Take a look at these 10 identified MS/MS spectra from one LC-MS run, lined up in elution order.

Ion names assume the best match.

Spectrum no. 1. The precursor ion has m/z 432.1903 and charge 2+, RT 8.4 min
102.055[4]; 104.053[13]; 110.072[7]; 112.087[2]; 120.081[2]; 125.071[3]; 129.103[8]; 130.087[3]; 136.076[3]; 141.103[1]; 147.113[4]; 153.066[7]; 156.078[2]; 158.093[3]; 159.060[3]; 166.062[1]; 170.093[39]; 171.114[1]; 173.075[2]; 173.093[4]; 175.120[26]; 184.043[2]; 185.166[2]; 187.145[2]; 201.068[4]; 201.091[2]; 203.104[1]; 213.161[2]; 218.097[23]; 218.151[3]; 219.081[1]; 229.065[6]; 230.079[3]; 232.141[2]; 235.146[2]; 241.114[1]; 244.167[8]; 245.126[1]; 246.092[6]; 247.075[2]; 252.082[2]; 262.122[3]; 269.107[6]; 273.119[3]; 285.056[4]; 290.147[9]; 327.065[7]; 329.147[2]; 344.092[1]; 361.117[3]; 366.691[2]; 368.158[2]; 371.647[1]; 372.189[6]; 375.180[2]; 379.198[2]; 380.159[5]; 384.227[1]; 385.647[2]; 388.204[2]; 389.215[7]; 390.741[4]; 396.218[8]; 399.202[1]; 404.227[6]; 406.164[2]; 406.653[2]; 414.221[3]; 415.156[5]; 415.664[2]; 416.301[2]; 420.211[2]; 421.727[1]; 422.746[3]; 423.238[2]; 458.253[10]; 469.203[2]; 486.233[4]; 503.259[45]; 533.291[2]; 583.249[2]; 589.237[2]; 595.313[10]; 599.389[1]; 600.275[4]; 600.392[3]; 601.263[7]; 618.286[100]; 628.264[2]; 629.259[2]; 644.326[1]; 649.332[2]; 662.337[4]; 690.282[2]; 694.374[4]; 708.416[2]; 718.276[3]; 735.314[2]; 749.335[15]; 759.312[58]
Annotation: 175.120 y1, 290.147 y2, 389.215 y3, 503.259 y4, 618.286 y5, 749.335 y6, 246.092 b2, 361.117 b3, 158.093 y1-NH3, 273.119 y2-NH3, 372.189 y3-NH3, 486.233 y4-NH3, 600.275 y5-H2O, 601.263 y5-NH3, 229.065 b2-NH3, 344.092 b3-NH3, 218.097 a2, 219.081 int. MD-CO, 230.079 int. DN, 247.075 int. MD, 329.147 int. DNV, 104.053 imm M, 112.087 imm R-NH3
Likeliest peptide: NMDNVDR
Confidence in the match: 99%
Also possible: nothing close
Molecular formula: C32H54N12O14S
Intensity explained: 47%
Precursor neutral mass: 862.366 Da
Order taken from the database: none

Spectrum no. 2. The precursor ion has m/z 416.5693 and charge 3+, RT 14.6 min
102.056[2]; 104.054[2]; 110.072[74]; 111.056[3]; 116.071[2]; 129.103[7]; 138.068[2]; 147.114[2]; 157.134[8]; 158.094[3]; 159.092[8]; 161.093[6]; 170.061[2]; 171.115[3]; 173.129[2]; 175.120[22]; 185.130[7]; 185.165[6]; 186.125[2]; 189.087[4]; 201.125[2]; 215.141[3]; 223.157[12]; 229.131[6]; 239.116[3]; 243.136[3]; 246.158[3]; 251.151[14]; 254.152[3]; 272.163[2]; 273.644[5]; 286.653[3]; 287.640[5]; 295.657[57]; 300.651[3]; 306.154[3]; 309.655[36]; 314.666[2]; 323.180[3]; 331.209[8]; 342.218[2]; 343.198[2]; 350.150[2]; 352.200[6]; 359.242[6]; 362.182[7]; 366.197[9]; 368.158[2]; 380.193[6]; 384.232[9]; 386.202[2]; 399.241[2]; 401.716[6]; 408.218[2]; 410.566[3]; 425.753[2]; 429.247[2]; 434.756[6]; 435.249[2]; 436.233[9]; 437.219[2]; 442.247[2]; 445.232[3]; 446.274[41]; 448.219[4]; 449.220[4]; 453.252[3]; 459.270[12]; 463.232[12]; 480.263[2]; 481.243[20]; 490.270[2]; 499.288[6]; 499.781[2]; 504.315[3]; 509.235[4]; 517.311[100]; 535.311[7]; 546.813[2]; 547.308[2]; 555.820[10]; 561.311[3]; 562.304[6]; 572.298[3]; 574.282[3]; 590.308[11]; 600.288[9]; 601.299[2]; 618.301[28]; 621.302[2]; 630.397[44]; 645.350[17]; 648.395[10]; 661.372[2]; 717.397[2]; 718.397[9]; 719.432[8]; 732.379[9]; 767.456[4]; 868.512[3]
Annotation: 175.120 y1, 246.158 y2, 359.242 y3, 446.274 y4, 517.311 y5, 630.397 y6, 767.456 y7, 384.232 y7++, 868.512 y8, 434.756 y8++, 555.820 y10++, 251.151 b2, 380.193 b3, 481.243 b4, 618.301 b5, 309.655 b5++, 366.197 b6++, 401.716 b7++, 445.232 b8++, 158.094 y1-NH3, 229.131 y2-NH3, 342.218 y3-NH3, 429.247 y4-NH3, 425.753 y8-H2O++, 490.270 y9-H2O++, 546.813 y10-H2O++, 547.308 y10-NH3++, 362.182 b3-H2O, 463.232 b4-H2O, 600.288 b5-H2O, 300.651 b5-H2O++, 223.157 a2, 352.200 a3, 453.252 a4, 590.308 a5, 410.566 parent-H2O+++, 157.134 int. LA-CO, 173.129 int. SL-CO, 185.130 int. LA, 201.125 int. SL, 215.141 int. LE-CO, 239.116 int. TH, 243.136 int. LE, 254.152 int. LAS-H2O, 272.163 int. LAS, 343.198 int. ASLA, 350.150 int. ETH-H2O, 368.158 int. ETH, 102.056 imm E, 110.072 imm H
Likeliest peptide: HLETHLASLAR
Confidence in the match: 99%
Also possible: nothing close
Molecular formula: C54H90N18O16
Intensity explained: 67%
Precursor neutral mass: 1246.686 Da
Order taken from the database: none
Likely interfering peptide: TSWQGVR, charge 2, m/z 417.22; its peaks: 189.087 b2, 331.209 y3, 459.270 y4, 645.350 y5, 732.379 y6

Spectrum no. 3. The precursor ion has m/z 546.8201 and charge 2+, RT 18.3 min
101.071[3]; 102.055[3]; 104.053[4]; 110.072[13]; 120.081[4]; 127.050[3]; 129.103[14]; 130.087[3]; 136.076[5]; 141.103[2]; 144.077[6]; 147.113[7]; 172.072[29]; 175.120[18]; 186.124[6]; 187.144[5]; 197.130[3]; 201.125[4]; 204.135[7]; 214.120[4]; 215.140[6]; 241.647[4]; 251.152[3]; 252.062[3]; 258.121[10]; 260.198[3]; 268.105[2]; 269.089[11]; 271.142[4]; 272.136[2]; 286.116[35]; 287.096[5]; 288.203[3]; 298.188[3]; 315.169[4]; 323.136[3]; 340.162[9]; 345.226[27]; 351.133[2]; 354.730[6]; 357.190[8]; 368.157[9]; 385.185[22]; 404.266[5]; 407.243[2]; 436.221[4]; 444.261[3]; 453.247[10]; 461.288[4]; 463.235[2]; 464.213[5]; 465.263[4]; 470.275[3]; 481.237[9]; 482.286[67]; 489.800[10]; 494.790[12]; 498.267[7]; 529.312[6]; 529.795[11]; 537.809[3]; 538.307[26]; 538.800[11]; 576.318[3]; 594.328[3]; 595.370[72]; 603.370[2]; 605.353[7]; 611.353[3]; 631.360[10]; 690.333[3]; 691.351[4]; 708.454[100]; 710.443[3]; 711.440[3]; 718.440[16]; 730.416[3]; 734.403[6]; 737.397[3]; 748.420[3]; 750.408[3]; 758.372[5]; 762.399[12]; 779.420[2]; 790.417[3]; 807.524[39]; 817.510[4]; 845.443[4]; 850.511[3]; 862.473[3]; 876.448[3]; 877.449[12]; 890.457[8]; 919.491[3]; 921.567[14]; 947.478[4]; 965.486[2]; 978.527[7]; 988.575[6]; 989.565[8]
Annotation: 175.120 y1, 288.203 y2, 345.226 y3, 482.286 y4, 595.370 y5, 298.188 y5++, 708.454 y6, 354.730 y6++, 807.524 y7, 404.266 y7++, 921.567 y8, 461.288 y8++, 489.800 y9++, 172.072 b2, 286.116 b3, 385.185 b4, 498.267 b5, 611.353 b6, 748.420 b7, 465.263 y4-NH3, 268.105 b3-H2O, 269.089 b3-NH3, 368.157 b4-NH3, 594.328 b6-NH3, 144.077 a2, 258.121 a3, 357.190 a4, 470.275 a5, 537.809 parent-H2O++, 538.307 parent-NH3++, 186.124 int. NV-CO, 214.120 int. NV, 251.152 int. IH, 271.142 int. GNV, 110.072 imm H
Likeliest peptide: NGNVLIHGLR
Confidence in the match: 99%
Also possible: nothing close
Molecular formula: C47H81N17O13
Intensity explained: 63%
Precursor neutral mass: 1091.626 Da
Order taken from the database: none
Likely interfering peptide: VRDLFMQGK, charge 2, m/z 547.30; its peaks: 147.113 y1, 204.135 y2, 463.235 y4, 631.360 b5, 762.399 b6, 890.457 b7, 947.478 b8

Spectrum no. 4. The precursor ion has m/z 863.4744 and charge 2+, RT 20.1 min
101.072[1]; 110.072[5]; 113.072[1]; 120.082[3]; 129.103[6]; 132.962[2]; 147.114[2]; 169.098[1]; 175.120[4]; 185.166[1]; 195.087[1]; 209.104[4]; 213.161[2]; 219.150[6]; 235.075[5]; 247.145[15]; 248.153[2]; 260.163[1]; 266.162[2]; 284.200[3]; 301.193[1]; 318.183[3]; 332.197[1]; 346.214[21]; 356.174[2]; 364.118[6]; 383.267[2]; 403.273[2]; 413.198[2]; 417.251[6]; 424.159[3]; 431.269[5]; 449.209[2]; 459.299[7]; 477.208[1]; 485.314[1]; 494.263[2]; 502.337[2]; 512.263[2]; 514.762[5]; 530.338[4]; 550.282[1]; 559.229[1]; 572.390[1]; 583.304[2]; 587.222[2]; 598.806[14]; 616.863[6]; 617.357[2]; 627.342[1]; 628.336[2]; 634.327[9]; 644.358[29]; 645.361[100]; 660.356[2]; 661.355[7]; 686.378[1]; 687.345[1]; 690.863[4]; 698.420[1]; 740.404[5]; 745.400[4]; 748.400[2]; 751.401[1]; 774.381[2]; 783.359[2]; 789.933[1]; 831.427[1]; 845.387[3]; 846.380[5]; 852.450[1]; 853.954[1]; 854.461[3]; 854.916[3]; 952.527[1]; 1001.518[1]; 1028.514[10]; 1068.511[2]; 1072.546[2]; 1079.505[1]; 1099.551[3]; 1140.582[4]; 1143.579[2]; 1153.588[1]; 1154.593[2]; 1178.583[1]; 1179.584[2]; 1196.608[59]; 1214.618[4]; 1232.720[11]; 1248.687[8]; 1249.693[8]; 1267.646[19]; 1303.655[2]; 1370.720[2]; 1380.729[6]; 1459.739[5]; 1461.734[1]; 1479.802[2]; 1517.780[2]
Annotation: 147.114 y1, 745.400 y6, 1028.514 y9, 514.762 y9++, 1099.551 y10, 550.282 y10++, 1196.608 y11, 598.806 y11++, 1267.646 y12, 634.327 y12++, 1380.729 y13, 690.863 y13++, 1479.802 y14, 740.404 y14++, 789.933 y15++, 247.145 b2, 346.214 b3, 459.299 b4, 530.338 b5, 698.420 b7, 129.103 y1-H2O, 1179.584 y11-NH3, 219.150 a2, 854.461 parent-H2O++, 284.200 int. VIA, 383.267 int. VVIA, 101.072 imm Q, 120.082 imm F
Likeliest peptide: FVVIAPAPADQQGREK
Confidence in the match: 99%
Also possible: nothing close
Molecular formula: C77H124N22O23
Intensity explained: 41%
Precursor neutral mass: 1724.934 Da
Order taken from the database: P8-D10, Q11-E15

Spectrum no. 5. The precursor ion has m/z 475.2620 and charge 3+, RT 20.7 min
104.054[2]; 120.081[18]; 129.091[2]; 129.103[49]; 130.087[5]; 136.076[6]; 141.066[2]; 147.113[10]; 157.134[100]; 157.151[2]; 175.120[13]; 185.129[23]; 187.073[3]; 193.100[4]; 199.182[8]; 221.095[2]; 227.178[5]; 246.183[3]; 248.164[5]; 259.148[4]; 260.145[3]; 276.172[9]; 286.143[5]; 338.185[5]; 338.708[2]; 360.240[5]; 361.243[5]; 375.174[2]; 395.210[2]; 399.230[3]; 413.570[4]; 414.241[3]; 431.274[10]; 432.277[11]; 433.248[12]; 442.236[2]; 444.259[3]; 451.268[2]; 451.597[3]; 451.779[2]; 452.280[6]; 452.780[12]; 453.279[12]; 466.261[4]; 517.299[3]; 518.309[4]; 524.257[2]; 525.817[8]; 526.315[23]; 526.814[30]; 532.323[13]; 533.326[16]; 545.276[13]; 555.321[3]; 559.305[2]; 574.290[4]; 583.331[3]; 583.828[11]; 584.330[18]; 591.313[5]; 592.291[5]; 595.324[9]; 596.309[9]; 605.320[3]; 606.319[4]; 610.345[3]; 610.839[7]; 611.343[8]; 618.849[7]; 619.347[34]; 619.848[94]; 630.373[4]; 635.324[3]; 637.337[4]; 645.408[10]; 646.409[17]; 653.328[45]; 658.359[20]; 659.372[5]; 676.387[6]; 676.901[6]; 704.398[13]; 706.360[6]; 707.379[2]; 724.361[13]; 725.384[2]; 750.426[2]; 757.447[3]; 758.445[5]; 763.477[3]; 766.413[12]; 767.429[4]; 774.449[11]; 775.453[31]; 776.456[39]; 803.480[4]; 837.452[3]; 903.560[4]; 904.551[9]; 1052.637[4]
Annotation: 147.113 y1, 248.164 y2, 433.248 y4, 596.309 y5, 653.328 y6, 766.413 y7, 260.145 b2, 375.174 b3, 545.276 b5, 658.359 b6, 129.103 y1-H2O, 130.087 y1-NH3, 635.324 y6-H2O, 630.373 a6, 104.054 imm M, 136.076 imm Y
Likeliest peptide: MKDVAIIGYGQTK
Confidence in the match: 90%
Also possible: nothing close
Molecular formula: C63H106N16O19S
Intensity explained: 20%
Precursor neutral mass: 1422.764 Da
Order taken from the database: M1-K2, V4-A5, G10-Q11
Likely interfering peptide: AIADFKELTAGKR, charge 3, m/z 473.94; its peaks: 175.120 y1, 185.129 b2, 360.240 y3, 431.274 y4, 532.323 y5, 645.408 y6, 774.449 y7

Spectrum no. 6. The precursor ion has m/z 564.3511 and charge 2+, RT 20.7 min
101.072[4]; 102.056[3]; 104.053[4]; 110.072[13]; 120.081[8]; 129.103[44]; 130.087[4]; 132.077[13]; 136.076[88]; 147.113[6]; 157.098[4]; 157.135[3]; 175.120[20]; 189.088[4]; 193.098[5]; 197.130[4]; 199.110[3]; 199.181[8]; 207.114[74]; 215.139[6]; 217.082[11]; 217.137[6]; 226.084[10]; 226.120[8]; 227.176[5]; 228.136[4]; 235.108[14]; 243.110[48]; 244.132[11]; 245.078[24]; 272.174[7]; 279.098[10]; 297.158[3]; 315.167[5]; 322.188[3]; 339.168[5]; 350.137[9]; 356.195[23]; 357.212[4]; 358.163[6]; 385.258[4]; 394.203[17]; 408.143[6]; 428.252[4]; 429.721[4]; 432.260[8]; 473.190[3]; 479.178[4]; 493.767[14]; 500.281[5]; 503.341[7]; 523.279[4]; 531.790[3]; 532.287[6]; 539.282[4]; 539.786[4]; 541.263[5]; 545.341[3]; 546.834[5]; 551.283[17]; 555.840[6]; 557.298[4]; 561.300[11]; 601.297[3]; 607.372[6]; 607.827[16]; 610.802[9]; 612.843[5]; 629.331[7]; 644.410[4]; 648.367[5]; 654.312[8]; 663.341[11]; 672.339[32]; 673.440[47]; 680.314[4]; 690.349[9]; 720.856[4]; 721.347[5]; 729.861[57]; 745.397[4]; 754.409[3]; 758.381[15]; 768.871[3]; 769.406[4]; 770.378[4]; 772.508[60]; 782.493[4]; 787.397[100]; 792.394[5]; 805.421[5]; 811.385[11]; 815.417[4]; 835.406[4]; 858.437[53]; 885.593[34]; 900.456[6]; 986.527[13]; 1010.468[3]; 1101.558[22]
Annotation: 147.113 y1, 673.440 y6, 772.508 y7, 885.593 y8, 243.110 b2, 356.195 b3, 129.103 y1-H2O, 130.087 y1-NH3, 226.084 b2-NH3, 339.168 b3-NH3, 555.840 parent-NH3++, 101.072 imm Q
Likeliest peptide: NQIVGILSRK
Confidence in the match: 90%
Also possible: nothing close
Molecular formula: C49H90N16O14
Intensity explained: 23%
Precursor neutral mass: 1126.688 Da
Order taken from the database: N1-Q2, G5-R9

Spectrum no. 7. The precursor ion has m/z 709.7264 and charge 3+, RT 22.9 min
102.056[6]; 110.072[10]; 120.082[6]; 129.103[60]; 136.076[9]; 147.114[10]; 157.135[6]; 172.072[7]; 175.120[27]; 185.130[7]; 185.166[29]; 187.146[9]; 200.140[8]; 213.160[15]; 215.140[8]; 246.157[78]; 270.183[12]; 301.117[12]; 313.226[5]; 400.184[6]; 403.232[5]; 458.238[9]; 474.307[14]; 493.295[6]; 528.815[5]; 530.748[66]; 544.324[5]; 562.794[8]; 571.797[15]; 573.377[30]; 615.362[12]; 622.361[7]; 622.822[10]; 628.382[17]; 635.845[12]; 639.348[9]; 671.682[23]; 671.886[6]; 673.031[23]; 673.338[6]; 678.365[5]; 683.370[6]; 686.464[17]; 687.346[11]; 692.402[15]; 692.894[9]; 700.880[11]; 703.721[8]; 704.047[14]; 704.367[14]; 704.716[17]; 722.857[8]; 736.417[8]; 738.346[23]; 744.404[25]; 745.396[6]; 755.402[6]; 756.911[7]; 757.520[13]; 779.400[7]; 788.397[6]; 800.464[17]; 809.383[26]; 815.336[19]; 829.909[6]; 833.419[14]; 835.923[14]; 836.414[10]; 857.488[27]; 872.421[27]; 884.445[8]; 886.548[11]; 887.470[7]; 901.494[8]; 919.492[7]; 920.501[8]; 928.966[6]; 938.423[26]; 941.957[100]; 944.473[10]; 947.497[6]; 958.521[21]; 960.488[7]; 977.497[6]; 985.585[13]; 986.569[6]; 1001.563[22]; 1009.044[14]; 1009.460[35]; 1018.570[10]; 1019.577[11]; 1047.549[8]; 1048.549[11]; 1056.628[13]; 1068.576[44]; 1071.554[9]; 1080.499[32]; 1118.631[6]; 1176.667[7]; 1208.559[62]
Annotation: 175.120 y1, 544.324 y4, 615.362 y5, 744.404 y6, 857.488 y7, 985.585 y8, 493.295 y8++, 1056.628 y9, 528.815 y9++, 628.382 y11++, 872.421 b8, 1071.554 b10, 571.797 b11++, 635.845 b12++, 756.911 b14++, 562.794 b11-H2O++, 703.721 parent-H2O+++, 704.047 parent-NH3+++, 102.056 imm E
Likeliest peptide: ARAEELSDAKAKLEALQQR
Confidence in the match: 90%
Also possible: nothing close
Molecular formula: C89H155N29O31
Intensity explained: 17%
Precursor neutral mass: 2126.157 Da
Order taken from the database: A1-D8, A9-K10, L16-Q18

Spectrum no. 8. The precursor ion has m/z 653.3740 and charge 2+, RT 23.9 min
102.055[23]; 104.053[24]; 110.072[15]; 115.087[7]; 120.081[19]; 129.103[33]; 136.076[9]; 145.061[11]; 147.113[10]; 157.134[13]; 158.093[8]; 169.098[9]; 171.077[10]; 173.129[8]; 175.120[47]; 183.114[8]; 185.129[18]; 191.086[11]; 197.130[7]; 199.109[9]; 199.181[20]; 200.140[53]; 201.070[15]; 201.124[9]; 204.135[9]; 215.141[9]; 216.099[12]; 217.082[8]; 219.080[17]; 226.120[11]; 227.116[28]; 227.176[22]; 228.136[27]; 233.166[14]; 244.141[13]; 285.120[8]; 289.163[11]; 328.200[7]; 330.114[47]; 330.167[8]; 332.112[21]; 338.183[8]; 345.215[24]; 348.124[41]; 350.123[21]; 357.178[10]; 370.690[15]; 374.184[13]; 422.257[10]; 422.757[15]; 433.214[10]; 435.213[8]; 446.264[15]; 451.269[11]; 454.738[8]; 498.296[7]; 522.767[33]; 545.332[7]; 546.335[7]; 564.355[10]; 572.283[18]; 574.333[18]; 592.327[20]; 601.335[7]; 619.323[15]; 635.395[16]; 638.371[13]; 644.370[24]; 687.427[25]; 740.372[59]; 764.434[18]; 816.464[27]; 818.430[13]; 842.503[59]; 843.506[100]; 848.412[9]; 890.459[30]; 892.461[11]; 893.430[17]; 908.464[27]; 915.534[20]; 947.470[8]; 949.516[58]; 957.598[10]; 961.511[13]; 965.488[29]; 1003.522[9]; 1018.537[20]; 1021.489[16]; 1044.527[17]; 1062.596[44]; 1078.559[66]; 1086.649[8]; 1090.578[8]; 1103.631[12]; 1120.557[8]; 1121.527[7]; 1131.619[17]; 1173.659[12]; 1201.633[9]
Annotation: 175.120 y1, 574.333 y6, 816.464 y8, 915.534 y9, 1062.596 y10, 244.141 b2, 619.323 b5, 961.511 b9, 1018.537 b10, 1131.619 b11, 158.093 y1-NH3, 328.200 y3-NH3, 601.335 y11-NH3++, 227.116 b2-NH3, 374.184 b3-NH3, 1103.631 a11, 644.370 parent-H2O++, 330.167 int. EIS, 102.055 imm E, 120.081 imm F
Likeliest peptide: SRFVEISAAGLR
Confidence in the match: 99%
Also possible: nothing close
Molecular formula: C57H96N18O17
Intensity explained: 21%
Precursor neutral mass: 1304.733 Da
Order taken from the database: S1-R2, S7-A9

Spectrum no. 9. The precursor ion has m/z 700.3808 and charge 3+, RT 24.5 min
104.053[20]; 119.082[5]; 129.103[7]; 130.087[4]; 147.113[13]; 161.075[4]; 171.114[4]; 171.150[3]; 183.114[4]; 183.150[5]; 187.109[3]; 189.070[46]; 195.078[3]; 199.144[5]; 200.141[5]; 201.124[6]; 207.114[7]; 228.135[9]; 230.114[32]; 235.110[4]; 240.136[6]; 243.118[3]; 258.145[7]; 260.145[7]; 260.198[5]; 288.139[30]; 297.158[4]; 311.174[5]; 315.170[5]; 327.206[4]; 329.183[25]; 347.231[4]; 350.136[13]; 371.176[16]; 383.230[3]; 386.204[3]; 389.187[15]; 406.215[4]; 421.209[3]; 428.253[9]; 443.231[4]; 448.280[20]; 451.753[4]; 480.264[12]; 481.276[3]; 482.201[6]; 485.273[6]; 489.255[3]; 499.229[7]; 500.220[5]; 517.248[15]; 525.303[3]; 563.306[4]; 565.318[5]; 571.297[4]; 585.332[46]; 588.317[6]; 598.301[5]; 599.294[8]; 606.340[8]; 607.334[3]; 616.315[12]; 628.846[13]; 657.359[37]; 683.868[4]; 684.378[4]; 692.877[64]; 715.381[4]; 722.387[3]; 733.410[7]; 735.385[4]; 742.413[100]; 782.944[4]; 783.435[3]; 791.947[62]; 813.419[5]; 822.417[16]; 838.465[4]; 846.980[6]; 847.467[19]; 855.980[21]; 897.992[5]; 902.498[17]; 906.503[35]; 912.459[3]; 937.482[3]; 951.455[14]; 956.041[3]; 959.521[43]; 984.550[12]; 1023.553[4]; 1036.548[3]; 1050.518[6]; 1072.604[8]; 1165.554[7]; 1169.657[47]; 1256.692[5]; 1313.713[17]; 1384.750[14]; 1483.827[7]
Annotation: 147.113 y1, 260.198 y2, 347.231 y3, 448.280 y4, 563.306 y5, 902.498 y8, 451.753 y8++, 959.521 y9, 480.264 y9++, 1072.604 y10, 1169.657 y11, 585.332 y11++, 1256.692 y12, 628.846 y12++, 1313.713 y13, 657.359 y13++, 1384.750 y14, 692.877 y14++, 1483.827 y15, 742.413 y15++, 791.947 y16++, 855.980 y17++, 906.503 y18++, 956.041 y19++, 984.550 y20++, 189.070 b2, 288.139 b3, 389.187 b4, 517.248 b5, 616.315 b6, 715.381 b7, 129.103 y1-H2O, 130.087 y1-NH3, 683.868 y14-H2O++, 733.410 y15-H2O++, 782.944 y16-H2O++, 783.435 y16-NH3++, 846.980 y17-H2O++, 847.467 y17-NH3++, 897.992 y18-NH3++, 371.176 b4-H2O, 500.220 b5-NH3, 598.301 b6-H2O, 599.294 b6-NH3, 912.459 b10-H2O, 161.075 a2, 260.145 a3, 588.317 a6, 171.114 int. VA, 171.150 int. VV-CO, 183.114 int. VT-H2O, 199.144 int. VV, 200.141 int. QV-CO, 201.124 int. VT, 228.135 int. QV, 230.114 int. TQ, 240.136 int. GVT-H2O, 258.145 int. GVT, 311.174 int. VTQ-H2O, 315.170 int. VAGS, 327.206 int. QVV, 329.183 int. VTQ, 386.204 int. GVTQ, 428.253 int. VTQV, 104.053 imm M
Likeliest peptide: MGVTQVVAGSPIGPNKDTSIK
Confidence in the match: 99%
Also possible: nothing close
Molecular formula: C90H155N25O30S
Intensity explained: 85%
Precursor neutral mass: 2098.121 Da
Order taken from the database: P14-K16
Likely interfering peptide: AYDVESEGGVAFR, charge 2, m/z 700.33; its peaks: 235.110 b2, 350.136 b3, 606.340 y6, 735.385 y7, 822.417 y8, 951.455 y9, 1165.554 y11

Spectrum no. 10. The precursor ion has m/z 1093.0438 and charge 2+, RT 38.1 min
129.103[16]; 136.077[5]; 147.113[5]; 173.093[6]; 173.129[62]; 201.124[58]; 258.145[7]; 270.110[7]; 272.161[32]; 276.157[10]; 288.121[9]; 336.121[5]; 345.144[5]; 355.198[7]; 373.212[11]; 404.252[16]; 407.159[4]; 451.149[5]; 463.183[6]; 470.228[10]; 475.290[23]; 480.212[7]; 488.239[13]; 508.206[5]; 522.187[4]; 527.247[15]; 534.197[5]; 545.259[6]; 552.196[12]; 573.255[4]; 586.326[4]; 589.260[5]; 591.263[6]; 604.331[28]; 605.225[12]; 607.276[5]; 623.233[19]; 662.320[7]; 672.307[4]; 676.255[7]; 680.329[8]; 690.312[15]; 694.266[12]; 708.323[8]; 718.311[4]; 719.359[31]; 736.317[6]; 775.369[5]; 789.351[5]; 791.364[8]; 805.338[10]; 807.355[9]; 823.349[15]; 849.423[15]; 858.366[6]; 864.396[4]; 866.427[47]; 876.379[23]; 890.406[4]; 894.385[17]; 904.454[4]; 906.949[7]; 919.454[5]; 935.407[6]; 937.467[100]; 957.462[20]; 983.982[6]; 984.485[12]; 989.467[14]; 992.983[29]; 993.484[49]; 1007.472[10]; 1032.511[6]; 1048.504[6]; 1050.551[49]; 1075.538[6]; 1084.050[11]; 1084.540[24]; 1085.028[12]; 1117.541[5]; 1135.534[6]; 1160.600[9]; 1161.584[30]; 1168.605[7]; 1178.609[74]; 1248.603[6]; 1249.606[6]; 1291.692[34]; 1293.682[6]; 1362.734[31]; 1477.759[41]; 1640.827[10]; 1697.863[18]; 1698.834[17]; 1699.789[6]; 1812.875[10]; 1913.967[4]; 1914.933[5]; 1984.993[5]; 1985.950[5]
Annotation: 147.113 y1, 276.157 y2, 404.252 y3, 475.290 y4, 604.331 y5, 719.359 y6, 866.427 y7, 937.467 y8, 1050.551 y9, 1178.609 y10, 1291.692 y11, 1362.734 y12, 1477.759 y13, 1640.827 y14, 1697.863 y15, 849.423 y15++, 1812.875 y16, 906.949 y16++, 957.462 y17++, 992.983 y18++, 201.124 b2, 272.161 b3, 373.212 b4, 488.239 b5, 545.259 b6, 708.323 b7, 823.349 b8, 894.385 b9, 1007.472 b10, 1135.534 b11, 1248.603 b12, 129.103 y1-H2O, 258.145 y2-H2O, 586.326 y5-H2O, 919.454 y8-H2O, 1160.600 y10-H2O, 1161.584 y10-NH3, 983.982 y18-H2O++, 355.198 b4-H2O, 470.228 b5-H2O, 527.247 b6-H2O, 690.312 b7-H2O, 805.338 b8-H2O, 876.379 b9-H2O, 989.467 b10-H2O, 173.129 a2, 680.329 a7, 1084.540 parent-NH3++, 173.093 int. AT, 270.110 int. ATD-H2O, 288.121 int. ATD, 336.121 int. DGY, 345.144 int. ATDG, 407.159 int. GYDA, 451.149 int. DGYD, 463.183 int. AFDE, 136.077 imm Y, 984.485 y18-H2O++ iso1, 993.484 y18++ iso1, 1249.606 b12 iso1
Likeliest peptide: TVATDGYDAIQIAFDEAKEK
Confidence in the match: 99%
Also possible: nothing close
Molecular formula: C96H149N23O35
Intensity explained: 81%
Precursor neutral mass: 2184.073 Da
Order taken from the database: T1-V2

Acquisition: The study covers Nitratidesulfovibrio vulgaris str. Hildenborough and Methanococcus maripaludis S2. Experimental condition: material: whole cells; medium: CCMA medium, anaerobic, 37 °C; time: stationary phase. Protein cleavage by trypsin. Acquisition details: instrument Orbitrap Exploris 480, fragmentation HCD.